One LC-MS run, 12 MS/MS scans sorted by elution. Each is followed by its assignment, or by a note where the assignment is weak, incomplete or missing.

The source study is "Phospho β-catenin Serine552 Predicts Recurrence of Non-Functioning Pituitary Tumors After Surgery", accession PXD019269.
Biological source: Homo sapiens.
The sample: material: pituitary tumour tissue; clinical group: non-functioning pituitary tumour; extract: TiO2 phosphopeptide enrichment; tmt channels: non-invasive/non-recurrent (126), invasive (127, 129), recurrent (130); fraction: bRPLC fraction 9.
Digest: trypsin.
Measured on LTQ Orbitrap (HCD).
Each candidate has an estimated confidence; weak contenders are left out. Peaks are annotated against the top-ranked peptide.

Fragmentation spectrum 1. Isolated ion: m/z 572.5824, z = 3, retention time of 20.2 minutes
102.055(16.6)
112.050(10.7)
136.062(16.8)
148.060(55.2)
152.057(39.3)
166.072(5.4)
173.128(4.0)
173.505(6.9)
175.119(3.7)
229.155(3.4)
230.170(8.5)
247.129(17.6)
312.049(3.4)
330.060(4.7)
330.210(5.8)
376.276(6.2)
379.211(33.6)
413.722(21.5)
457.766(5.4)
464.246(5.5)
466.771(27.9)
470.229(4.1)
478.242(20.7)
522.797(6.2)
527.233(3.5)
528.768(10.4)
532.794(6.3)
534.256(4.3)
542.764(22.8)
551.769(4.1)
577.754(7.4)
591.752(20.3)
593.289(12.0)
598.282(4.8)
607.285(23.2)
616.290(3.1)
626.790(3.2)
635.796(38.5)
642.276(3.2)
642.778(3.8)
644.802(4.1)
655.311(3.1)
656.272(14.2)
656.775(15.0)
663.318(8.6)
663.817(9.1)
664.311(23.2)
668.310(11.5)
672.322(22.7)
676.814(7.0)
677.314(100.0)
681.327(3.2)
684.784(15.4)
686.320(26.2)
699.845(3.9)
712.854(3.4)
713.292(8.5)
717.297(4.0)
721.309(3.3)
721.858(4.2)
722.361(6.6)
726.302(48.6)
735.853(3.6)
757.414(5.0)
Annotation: 148.060 -> y1 +E; 247.129 -> y2 +V; 757.414 -> b5; 379.211 -> b5^2; 527.233 -> b7^2 +S[Phospho]E; 591.752 -> b8^2 +E; 656.272 -> b9^2 +E; 684.784 -> b10^2 +G; 413.722 -> b6-H3PO4^2; 478.242 -> b7-H3PO4^2; 542.764 -> b8-H3PO4^2; 607.285 -> b9-H3PO4^2; 635.796 -> b10-H3PO4^2; 686.320 -> b11-H3PO4^2; 726.302 -> b11-H2O^2; 735.853 -> b12-H3PO4^2; 102.055 -> E immonium; 230.170 -> intact tag; 656.775 -> b9^2 iso1
Sequence: [TMT6plex]-ANRADS[Phospho]EEEGTVE (0.99)
Formula: C62[13C]4H108N18[15N]O32P
Monoisotopic mass: 1714.7250 Da
Precursor mass error: +0.2 ppm
Organism: Homo sapiens
Specificity: one end was not made by the enzyme
Stretches of unproven order: A1-D5, S6-E7

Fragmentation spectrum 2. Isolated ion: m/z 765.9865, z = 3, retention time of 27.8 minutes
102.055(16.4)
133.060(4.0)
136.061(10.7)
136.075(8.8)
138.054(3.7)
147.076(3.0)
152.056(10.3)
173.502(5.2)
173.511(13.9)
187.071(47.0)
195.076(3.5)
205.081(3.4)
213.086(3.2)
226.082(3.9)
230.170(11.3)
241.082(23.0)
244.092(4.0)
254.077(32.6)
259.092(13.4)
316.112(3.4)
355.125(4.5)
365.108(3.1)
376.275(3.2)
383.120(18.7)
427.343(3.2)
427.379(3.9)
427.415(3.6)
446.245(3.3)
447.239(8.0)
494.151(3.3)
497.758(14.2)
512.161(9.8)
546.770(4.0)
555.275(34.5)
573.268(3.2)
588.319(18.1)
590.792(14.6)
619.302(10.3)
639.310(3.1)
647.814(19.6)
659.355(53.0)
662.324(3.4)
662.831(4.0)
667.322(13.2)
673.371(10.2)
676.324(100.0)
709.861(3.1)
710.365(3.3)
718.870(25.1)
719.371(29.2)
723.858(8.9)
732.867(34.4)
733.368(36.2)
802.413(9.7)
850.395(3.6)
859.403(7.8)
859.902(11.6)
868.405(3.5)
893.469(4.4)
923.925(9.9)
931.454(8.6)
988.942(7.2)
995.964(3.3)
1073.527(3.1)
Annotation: 205.081 -> y2 +EG; 446.245 -> b2 +[TMT6plex]-SE; 588.319 -> b4 +AA; 659.355 -> b5 +A; 893.469 -> b7 +PH; 447.239 -> b7^2; 497.758 -> b8^2 +T; 555.275 -> b9^2 +D; 590.792 -> b10^2 +A; 619.302 -> b11^2 +G; 647.814 -> b12^2 +G; 676.324 -> b13^2 +G; 732.867 -> b14^2 +L; 187.071 -> y2-H2O; 316.112 -> y3-H2O; 667.322 -> b13-H2O^2; 723.858 -> b14-H2O^2; 868.405 -> b17-H3PO4^2; 241.082 -> EE-H2O internal; 244.092 -> DAG internal; 259.092 -> EE internal; 102.055 -> E immonium; 230.170 -> intact tag; 733.368 -> b14^2 iso1
Sequence: [TMT6plex]-SEAAAPHTDAGGGLSS[Phospho]DEEEG (0.60); [TMT6plex]-SEAAAPHTDAGGGLS[Phospho]SDEEEG (0.40)
Organism: Homo sapiens

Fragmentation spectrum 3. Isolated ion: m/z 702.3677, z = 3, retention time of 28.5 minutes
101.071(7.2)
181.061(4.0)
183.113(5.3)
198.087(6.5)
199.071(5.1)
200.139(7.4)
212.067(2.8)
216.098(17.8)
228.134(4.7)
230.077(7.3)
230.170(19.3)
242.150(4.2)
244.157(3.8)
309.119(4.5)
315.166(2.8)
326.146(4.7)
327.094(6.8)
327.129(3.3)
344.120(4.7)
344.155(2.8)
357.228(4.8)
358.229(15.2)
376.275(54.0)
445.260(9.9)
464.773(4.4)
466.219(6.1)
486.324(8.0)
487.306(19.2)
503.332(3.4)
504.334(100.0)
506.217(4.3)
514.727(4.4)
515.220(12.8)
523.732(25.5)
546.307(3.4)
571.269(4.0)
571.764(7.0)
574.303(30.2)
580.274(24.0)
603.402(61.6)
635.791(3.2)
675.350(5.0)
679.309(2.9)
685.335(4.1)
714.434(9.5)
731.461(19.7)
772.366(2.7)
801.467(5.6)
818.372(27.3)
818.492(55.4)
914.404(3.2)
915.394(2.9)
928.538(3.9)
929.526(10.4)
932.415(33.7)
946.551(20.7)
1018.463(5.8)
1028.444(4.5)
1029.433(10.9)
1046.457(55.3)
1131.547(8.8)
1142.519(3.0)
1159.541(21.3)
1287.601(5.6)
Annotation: 376.275 -> y1 +K[TMT6plex]; 504.334 -> y2 +Q; 603.402 -> y3 +V; 731.461 -> y4 +Q; 818.492 -> y5 +S; 946.551 -> y6 +Q; 358.229 -> b1 +[TMT6plex]-Q; 445.260 -> b2 +S; 574.303 -> b3 +E; 818.372 -> b5 +EN[Deamidated]; 932.415 -> b6 +N; 1046.457 -> b7 +N; 1159.541 -> b8 +L; 1287.601 -> b9 +Q; 486.324 -> y2-H2O; 487.306 -> y2-NH3; 244.157 -> y2-NH3^2; 714.434 -> y4-NH3; 801.467 -> y5-NH3; 928.538 -> y6-H2O; 929.526 -> y6-NH3; 464.773 -> y6-H2O^2; 685.335 -> b4-H2O; 914.404 -> b6-H2O; 915.394 -> b6-NH3; 1028.444 -> b7-H2O; 1029.433 -> b7-NH3; 1142.519 -> b8-NH3; 546.307 -> a3; 1018.463 -> a7; 1131.547 -> a8; 198.087 -> QS-H2O internal; 200.139 -> NL-CO internal; 216.098 -> QS internal; 228.134 -> NL internal; 230.077 -> N[Deamidated]N internal; 242.150 -> LQ internal; 315.166 -> SQV internal; 326.146 -> QSQ-H2O internal; 344.120 -> N[Deamidated]NN internal; 344.155 -> QSQ internal; 101.071 -> Q immonium; 230.170 -> intact tag
Sequence: [TMT6plex]-QSEEN[Deamidated]NNLQSQVQK[TMT6plex] (0.98)
Formula: C81[13C]8H147N23[15N]2O33
Monoisotopic mass: 2104.0802 Da
Precursor mass error: +0.5 ppm
Organism: Homo sapiens
Stretches of unproven order: E4-N5

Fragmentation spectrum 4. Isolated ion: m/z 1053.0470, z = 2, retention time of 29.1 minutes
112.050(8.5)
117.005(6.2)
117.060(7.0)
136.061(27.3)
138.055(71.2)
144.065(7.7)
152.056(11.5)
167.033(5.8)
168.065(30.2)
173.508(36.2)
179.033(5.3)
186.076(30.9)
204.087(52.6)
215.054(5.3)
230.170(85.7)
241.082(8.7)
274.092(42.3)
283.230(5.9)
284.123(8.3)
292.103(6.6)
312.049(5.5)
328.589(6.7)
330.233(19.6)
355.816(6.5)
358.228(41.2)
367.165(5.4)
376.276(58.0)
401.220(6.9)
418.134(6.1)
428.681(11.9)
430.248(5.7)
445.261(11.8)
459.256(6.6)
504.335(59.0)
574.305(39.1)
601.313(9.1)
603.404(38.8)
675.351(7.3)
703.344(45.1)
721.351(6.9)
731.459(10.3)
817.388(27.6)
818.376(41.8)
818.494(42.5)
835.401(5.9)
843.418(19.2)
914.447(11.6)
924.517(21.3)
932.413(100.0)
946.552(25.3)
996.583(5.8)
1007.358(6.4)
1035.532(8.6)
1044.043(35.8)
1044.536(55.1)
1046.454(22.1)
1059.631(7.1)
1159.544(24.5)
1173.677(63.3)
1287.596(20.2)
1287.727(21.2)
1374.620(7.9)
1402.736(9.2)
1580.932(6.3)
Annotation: 376.276 -> y1 +K[TMT6plex]; 504.335 -> y2 +Q; 603.404 -> y3 +V; 731.459 -> y4 +Q; 818.494 -> y5 +S; 946.552 -> y6 +Q; 1059.631 -> y7 +L; 1173.677 -> y8 +N; 1402.736 -> y10 +NN[Deamidated]; 358.228 -> b1 +[TMT6plex]-Q; 445.261 -> b2 +S; 574.305 -> b3 +E; 703.344 -> b4 +E; 817.388 -> b5 +N; 932.413 -> b6 +N[Deamidated]; 1046.454 -> b7 +N; 1159.544 -> b8 +L; 1287.596 -> b9 +Q; 1374.620 -> b10 +S; 330.233 -> a1; 675.351 -> a4; 1044.043 -> p-H2O^2; 1044.536 -> p-NH3^2; 230.170 -> intact tag
Sequence: [TMT6plex]-QSEENN[Deamidated]NLQSQVQK[TMT6plex] (0.70); [TMT6plex]-QSEEN[Deamidated]NNLQSQVQK[TMT6plex] (0.30)
Organism: Homo sapiens

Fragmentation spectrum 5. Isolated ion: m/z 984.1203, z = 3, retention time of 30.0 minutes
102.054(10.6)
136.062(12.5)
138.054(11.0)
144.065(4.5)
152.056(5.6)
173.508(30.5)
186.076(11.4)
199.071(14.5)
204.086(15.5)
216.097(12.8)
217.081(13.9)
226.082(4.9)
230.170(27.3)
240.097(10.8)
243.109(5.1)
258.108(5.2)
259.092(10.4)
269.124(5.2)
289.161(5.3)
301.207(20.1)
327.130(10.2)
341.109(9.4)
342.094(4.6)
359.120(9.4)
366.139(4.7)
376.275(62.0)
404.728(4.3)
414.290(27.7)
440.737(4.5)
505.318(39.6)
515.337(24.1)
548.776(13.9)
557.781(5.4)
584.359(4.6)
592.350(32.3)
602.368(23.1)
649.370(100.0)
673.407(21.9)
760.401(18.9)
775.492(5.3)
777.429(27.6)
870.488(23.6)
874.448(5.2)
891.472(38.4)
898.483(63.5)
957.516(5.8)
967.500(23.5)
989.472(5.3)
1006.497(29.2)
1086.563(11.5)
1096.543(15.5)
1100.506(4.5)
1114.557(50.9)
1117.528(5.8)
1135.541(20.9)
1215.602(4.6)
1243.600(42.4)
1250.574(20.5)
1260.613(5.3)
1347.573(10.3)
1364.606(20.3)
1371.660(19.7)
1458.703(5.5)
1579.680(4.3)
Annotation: 376.275 -> y1 +K[TMT6plex]; 505.318 -> y2 +E; 592.350 -> y3 +S; 649.370 -> y4 +G; 777.429 -> y5 +Q; 891.472 -> y6 +N; 1006.497 -> y7 +D; 1135.541 -> y8 +E; 1250.574 -> y9 +D; 1364.606 -> y10 +N; 301.207 -> b1 +[TMT6plex]-A; 414.290 -> b2 +L; 515.337 -> b3 +T; 602.368 -> b4 +S; 673.407 -> b5 +A; 898.483 -> b8 +D[Dehydrated]GA; 1114.557 -> b10 +SE; 1243.600 -> b11 +E; 1371.660 -> b12 +Q; 760.401 -> y5-NH3; 874.448 -> y6-NH3; 989.472 -> y7-NH3; 1117.528 -> y8-H2O; 1347.573 -> y10-NH3; 584.359 -> b4-H2O; 967.500 -> b9-H2O; 1096.543 -> b10-H2O; 870.488 -> a8; 1086.563 -> a10; 1215.602 -> a11; 199.071 -> SE-H2O internal; 216.097 -> QS internal; 217.081 -> SE internal; 226.082 -> AD[Dehydrated]G internal; 240.097 -> EQ-H2O internal; 243.109 -> QN internal; 258.108 -> EQ internal; 259.092 -> EE internal; 341.109 -> NDE-H2O internal; 359.120 -> NDE internal; 102.054 -> E immonium; 230.170 -> intact tag
Sequence: [TMT6plex]-ALTSAD[Dehydrated]GASEEQSQNDEDNQGSEK[TMT6plex] (0.85)
Formula: C112[13C]8H190N32[15N]2O52
Monoisotopic mass: 2949.3477 Da
Precursor mass error: -2.9 ppm
Organism: Homo sapiens
Stretches of unproven order: D6-A8, S9-E10, S13-Q14

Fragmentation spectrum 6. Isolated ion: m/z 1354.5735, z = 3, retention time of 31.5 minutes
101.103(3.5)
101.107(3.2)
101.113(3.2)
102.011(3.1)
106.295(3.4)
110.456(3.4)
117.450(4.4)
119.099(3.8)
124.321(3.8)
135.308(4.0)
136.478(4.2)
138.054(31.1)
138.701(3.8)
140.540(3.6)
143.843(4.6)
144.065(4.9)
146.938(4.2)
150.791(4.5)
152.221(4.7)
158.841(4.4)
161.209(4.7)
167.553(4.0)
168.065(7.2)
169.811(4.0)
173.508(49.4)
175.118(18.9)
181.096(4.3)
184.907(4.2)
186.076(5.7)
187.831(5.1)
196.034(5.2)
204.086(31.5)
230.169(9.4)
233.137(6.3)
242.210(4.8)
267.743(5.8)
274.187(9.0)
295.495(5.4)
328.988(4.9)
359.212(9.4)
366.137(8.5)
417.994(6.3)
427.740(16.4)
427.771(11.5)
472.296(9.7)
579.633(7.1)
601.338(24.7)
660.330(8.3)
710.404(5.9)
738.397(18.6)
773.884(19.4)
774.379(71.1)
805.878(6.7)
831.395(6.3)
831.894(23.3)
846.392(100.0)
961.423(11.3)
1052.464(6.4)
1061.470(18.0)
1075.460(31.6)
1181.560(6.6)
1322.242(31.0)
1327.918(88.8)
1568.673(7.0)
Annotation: 175.118 -> y1 +R; 274.187 -> y2 +V; 660.330 -> y5 +EQE; 846.392 -> y7 +GE; 961.423 -> y8 +D; 1075.460 -> y9 +N; 773.884 -> y11^2 +K[TMT6plex]N; 831.395 -> y12^2 +D; 359.212 -> b1 +[TMT6plex]-E; 472.296 -> b2 +L; 601.338 -> b3 +E; 738.397 -> b4 +H; 1181.560 -> b8; 1052.464 -> y16-H3PO4^2; 710.404 -> a4; 230.169 -> intact tag
Sequence: [TMT6plex]-ELEHNAEETYGENDEN[Deamidated]T[Phospho]DDK[TMT6plex]NNDGEEQEVR (0.55); [TMT6plex]-ELEHNAEETYGENDENT[Phospho]DDK[TMT6plex]N[Deamidated]NDGEEQEVR (0.20); [TMT6plex]-ELEHNAEETYGEN[Deamidated]DENT[Phospho]DDK[TMT6plex]NNDGEEQEVR (0.05)
Organism: Homo sapiens

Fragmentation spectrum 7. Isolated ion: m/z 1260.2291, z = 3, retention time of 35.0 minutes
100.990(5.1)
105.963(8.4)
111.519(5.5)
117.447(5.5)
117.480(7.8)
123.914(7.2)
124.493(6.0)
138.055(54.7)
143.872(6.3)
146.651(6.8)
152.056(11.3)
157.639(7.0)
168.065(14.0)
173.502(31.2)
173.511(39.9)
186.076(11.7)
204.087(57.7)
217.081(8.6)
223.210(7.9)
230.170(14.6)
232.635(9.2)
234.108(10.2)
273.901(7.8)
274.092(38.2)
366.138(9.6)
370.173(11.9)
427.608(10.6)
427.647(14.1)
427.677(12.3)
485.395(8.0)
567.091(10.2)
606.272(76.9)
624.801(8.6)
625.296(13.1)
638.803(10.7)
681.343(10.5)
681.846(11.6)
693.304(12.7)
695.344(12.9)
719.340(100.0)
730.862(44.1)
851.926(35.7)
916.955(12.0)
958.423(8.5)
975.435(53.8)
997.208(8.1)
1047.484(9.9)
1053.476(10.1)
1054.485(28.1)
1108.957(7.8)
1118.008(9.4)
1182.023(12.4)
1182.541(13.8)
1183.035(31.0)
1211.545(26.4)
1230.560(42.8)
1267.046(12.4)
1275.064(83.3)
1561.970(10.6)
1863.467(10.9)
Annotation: 234.108 -> y2 +SQ; 606.272 -> y6; 693.304 -> y7 +S; 975.435 -> y10 +PAN; 1230.560 -> y13 +PGT; 719.340 -> b5; 1047.484 -> b8 +GRD; 638.803 -> b10^2 +QT; 695.344 -> b11^2 +I; 730.862 -> b12^2 +A; 851.926 -> b14^2 +LE; 1053.476 -> b17^2 +EC[Carbamidomethyl]N; 1182.023 -> b19^2 +QE; 1275.064 -> b21^2 +GE; 217.081 -> y2-NH3; 370.173 -> PANS internal; 230.170 -> intact tag
Sequence: [TMT6plex]-GSETDGRDQTIALEEC[Carbamidomethyl]NQEGEPGTPANSPSSTSQ (0.90)
Formula: C147[13C]4H241N44[15N]O66S
Monoisotopic mass: 3777.6711 Da
Precursor mass error: -1.5 ppm
Organism: Homo sapiens
Specificity: one end was not made by the enzyme
Stretches of unproven order: G1-D5, G6-D8, Q9-T10, L13-E14, E15-N17, Q18-E19, G20-E21, P22-T24, P25-N27, P29-T32, S33-Q34

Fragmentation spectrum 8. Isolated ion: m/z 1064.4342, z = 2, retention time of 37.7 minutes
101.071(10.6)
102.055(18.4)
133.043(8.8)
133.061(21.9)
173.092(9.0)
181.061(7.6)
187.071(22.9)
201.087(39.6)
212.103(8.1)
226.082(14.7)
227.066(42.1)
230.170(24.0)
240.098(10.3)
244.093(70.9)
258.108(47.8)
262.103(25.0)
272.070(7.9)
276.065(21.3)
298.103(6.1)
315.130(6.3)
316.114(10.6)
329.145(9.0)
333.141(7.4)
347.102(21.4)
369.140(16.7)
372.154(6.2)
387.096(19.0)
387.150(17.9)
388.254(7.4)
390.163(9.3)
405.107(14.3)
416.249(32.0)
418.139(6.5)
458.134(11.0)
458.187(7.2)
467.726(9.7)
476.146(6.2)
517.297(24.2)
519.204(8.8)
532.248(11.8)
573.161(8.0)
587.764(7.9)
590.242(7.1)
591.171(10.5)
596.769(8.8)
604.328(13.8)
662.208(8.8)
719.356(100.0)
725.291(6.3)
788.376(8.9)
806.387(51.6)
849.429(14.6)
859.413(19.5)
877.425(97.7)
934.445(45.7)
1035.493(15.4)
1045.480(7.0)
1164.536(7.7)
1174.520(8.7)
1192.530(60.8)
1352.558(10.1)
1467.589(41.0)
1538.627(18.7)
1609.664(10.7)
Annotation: 133.061 -> y1 +N; 262.103 -> y2 +E; 333.141 -> y3 +A; 390.163 -> y4 +G; 519.204 -> y5 +E; 590.242 -> y6 +A; 416.249 -> b1 +[TMT6plex]-W; 517.297 -> b2 +T; 604.328 -> b3 +S; 719.356 -> b4 +D; 806.387 -> b5 +S; 877.425 -> b6 +A; 934.445 -> b7 +G; 1192.530 -> b9 +EE; 1352.558 -> b10 +C[Carbamidomethyl]; 1467.589 -> b11 +D; 1538.627 -> b12 +A; 1609.664 -> b13 +A; 244.093 -> y2-H2O; 315.130 -> y3-H2O; 316.114 -> y3-NH3; 372.154 -> y4-H2O; 788.376 -> b5-H2O; 859.413 -> b6-H2O; 1045.480 -> b8-H2O; 1174.520 -> b9-H2O; 388.254 -> a1; 849.429 -> a6; 1164.536 -> a9; 173.092 -> AE-CO internal; 187.071 -> GE internal; 201.087 -> AE internal; 240.098 -> AGE-H2O internal; 258.108 -> AGE internal; 276.065 -> C[Carbamidomethyl]D internal; 329.145 -> AAEG internal; 347.102 -> C[Carbamidomethyl]DA internal; 387.096 -> EC[Carbamidomethyl]D-H2O internal; 387.150 -> AGEE internal; 405.107 -> EC[Carbamidomethyl]D internal; 418.139 -> C[Carbamidomethyl]DAA internal; 476.146 -> GEEC[Carbamidomethyl] internal; 102.055 -> E immonium; 133.043 -> C(cam) immonium; 230.170 -> intact tag
Sequence: [TMT6plex]-WTSDSAGEEC[Carbamidomethyl]DAAEGAEN (0.99)
Formula: C82[13C]4H127N22[15N]O38S
Monoisotopic mass: 2126.8538 Da
Precursor mass error: +0.0 ppm
Organism: Homo sapiens
Specificity: one end was not made by the enzyme
Stretches of unproven order: none

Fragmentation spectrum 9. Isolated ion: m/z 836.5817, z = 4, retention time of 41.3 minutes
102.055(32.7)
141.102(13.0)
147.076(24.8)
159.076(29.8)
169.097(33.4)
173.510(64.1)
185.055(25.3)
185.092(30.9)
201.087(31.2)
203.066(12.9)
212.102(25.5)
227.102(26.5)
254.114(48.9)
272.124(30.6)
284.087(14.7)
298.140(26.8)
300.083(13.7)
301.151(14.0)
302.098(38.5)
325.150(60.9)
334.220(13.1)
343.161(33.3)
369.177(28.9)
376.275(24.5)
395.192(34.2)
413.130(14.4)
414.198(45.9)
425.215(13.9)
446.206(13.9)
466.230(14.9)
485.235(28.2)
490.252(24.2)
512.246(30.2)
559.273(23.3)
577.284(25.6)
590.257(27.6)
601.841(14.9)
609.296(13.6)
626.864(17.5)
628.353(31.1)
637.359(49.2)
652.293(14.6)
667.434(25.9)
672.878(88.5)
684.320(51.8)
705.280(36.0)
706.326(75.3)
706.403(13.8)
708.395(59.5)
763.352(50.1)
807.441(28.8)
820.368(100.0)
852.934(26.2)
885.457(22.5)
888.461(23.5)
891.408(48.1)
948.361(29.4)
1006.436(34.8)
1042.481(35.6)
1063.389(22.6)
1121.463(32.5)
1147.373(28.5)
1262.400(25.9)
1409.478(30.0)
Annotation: 147.076 -> y1 +Q; 590.257 -> y5; 705.280 -> y6 +D; 948.361 -> y8 +NE; 1063.389 -> y9 +D; 490.252 -> b2 +[TMT6plex]-ME; 577.284 -> b3 +S; 706.326 -> b4 +E; 763.352 -> b5 +G; 820.368 -> b6 +G; 891.408 -> b7 +A; 1006.436 -> b8 +D; 1121.463 -> b9 +D; 559.273 -> b3-H2O; 302.098 -> ADD internal; 102.055 -> E immonium
Sequence: [TMT6plex]-MESEGGADDSAEEGDLLDDDDNEDRGDDQ (0.90)
Formula: C125[13C]4H196N35[15N]O66S
Monoisotopic mass: 3342.2913 Da
Precursor mass error: +1.9 ppm
Organism: Homo sapiens
Specificity: one end was not made by the enzyme
Stretches of unproven order: M1-E2, S10-D20, N22-E23, R25-D28

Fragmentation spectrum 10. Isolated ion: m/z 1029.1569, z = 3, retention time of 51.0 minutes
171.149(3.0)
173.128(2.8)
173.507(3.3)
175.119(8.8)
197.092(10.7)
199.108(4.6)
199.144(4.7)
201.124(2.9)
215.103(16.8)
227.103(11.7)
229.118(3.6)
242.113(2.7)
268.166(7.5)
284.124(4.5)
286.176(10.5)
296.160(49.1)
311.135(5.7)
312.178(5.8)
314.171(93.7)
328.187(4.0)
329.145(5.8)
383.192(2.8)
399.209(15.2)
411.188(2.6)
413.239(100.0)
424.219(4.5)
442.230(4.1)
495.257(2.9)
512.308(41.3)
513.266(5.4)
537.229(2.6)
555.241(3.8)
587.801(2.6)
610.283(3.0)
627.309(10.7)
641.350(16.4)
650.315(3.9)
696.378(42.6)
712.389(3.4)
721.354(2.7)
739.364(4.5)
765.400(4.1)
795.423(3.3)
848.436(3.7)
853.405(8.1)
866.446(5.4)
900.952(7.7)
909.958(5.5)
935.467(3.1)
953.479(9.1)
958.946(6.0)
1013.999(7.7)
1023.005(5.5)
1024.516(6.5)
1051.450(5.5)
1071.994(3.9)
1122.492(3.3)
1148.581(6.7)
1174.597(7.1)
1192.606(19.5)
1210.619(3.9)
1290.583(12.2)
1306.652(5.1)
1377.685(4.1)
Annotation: 175.119 -> y1 +R; 696.378 -> y6; 1174.597 -> y10; 587.801 -> y10^2; 853.405 -> y16-NH3^2
Sequence: [TMT6plex]-ASSPNSTVSN[Deamidated]TSTEGFGGIMSFASSLYR (0.20); [TMT6plex]-HTSHNK[TMT6plex]NDHLQEEDHSGWYHR (0.15); [TMT6plex]-ASSPN[Deamidated]STVSNTSTEGFGGIMSFASSLYR (0.10)

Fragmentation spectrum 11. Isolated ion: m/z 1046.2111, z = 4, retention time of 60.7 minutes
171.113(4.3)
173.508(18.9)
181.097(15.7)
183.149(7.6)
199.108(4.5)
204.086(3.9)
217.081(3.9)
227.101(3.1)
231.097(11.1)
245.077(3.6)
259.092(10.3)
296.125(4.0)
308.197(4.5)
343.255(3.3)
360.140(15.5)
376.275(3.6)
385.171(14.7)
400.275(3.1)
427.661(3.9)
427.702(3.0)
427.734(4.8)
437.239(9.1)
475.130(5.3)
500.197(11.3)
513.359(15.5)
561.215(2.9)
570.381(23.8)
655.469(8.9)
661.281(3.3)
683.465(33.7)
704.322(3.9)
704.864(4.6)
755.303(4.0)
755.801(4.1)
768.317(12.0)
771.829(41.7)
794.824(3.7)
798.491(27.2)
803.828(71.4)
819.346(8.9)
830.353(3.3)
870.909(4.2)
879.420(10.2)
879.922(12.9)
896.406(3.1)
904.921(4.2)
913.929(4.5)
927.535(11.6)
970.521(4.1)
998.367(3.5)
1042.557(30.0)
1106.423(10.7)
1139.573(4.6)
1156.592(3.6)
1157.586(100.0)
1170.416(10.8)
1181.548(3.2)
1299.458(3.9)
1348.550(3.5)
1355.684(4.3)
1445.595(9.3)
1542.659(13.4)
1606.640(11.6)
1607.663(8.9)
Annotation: 768.317 -> y6; 998.367 -> y8 +DD; 1170.416 -> y10 +GD; 1299.458 -> y11 +E; 755.303 -> y13^2 +PL; 1606.640 -> y14 +P; 803.828 -> y14^2; 343.255 -> b1 +[TMT6plex]-L; 400.275 -> b2 +G; 513.359 -> b3 +L; 570.381 -> b4 +G; 683.465 -> b5 +I; 798.491 -> b6 +D; 927.535 -> b7 +E; 1042.557 -> b8 +D; 1157.586 -> b9 +D; 1355.684 -> b11 +PT; 259.092 -> y2-H2O; 360.140 -> y3-CH4SO; 704.322 -> y6-CH4SO; 819.346 -> y7-CH4SO; 1106.423 -> y10-CH4SO; 1348.550 -> y12-CH4SO; 1445.595 -> y13-CH4SO; 1542.659 -> y14-CH4SO; 771.829 -> y14-CH4SO^2; 794.824 -> y14-H2O^2; 1139.573 -> b9-H2O; 655.469 -> a5; 171.113 -> GL internal; 181.097 -> PT-H2O internal; 199.108 -> PT internal; 217.081 -> DT internal; 231.097 -> TE internal; 245.077 -> DE internal; 308.197 -> PPL internal; 385.171 -> DPTA internal; 437.239 -> PPLE internal; 475.130 -> DEDD internal; 500.197 -> PTADD internal; 755.801 -> y13^2 iso1
Sequence: [TMT6plex]-LGLGIDEDDPTADDTSAAVTEEMPPLEGDDDTSRM[Oxidation]EE (0.90)
Formula: C167[13C]4H270N41[15N]O75S2
Monoisotopic mass: 4180.8151 Da
Precursor mass error: +0.1 ppm
Organism: Homo sapiens
Specificity: one end was not made by the enzyme
Stretches of unproven order: P10-T11, A12-M23, P25-L26, G28-D29, T32-E37

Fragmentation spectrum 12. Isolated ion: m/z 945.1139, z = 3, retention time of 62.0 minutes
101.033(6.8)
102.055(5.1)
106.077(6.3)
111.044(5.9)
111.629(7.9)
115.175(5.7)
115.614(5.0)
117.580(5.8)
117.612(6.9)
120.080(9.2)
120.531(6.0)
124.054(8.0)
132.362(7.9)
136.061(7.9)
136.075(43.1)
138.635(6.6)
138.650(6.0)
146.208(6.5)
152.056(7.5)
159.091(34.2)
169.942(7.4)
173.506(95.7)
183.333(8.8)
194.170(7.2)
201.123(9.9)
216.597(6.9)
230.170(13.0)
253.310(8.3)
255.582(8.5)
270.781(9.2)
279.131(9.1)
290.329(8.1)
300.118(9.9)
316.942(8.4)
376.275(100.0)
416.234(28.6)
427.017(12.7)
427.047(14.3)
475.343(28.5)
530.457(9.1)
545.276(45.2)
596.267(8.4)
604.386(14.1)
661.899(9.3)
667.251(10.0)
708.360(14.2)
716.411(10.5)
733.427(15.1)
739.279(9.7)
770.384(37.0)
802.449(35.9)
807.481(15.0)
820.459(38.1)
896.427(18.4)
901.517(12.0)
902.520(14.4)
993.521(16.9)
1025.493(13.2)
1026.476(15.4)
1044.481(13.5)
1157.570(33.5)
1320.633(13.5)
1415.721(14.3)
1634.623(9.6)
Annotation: 376.275 -> y1 +K[TMT6plex]; 475.343 -> y2 +V; 604.386 -> y3 +E; 733.427 -> y4 +E; 416.234 -> b2 +[TMT6plex]-AD; 545.276 -> b3 +E; 770.384 -> b5 +PQ; 802.449 -> y5-H3PO4; 901.517 -> y6-H3PO4; 1415.721 -> y11-H3PO4; 708.360 -> y11-H3PO4^2; 1025.493 -> b7-H2O; 1026.476 -> b7-NH3; 201.123 -> SL internal; 300.118 -> PSD internal; 102.055 -> E immonium; 136.075 -> Y immonium; 159.091 -> W immonium; 230.170 -> intact tag; 902.520 -> y6-H3PO4 iso1
Sequence: [TMT6plex]-ADEPQWSLYPSDSQVS[Phospho]EEVK[TMT6plex] at M+1 (0.50); [TMT6plex]-ADEPQWSLYPSDS[Phospho]QVSEEVK[TMT6plex] at M+1 (0.20); [TMT6plex]-ADEPQWSLYPS[Phospho]DSQVSEEVK[TMT6plex] at M+1 (0.20)
Organism: Homo sapiens